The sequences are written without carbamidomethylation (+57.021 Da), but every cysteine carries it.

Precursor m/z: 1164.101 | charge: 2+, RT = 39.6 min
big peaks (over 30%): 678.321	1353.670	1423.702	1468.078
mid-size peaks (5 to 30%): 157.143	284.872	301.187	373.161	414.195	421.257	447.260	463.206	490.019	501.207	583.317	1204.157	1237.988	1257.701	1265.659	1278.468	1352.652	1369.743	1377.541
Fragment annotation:
| m/z | ion |
|---|---|
| 1265.66 | y11 |
| 1352.65 | y12 |
| 1423.70 | y13 |
| 678.32 | b6 |
Leading candidate: YAIMAQLLASGYQVSDNLIEK 0.60
Precursor neutral mass: 2326.187 Da

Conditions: Digestion: trypsin. Instrument for these spectra: TripleTOF 6600+.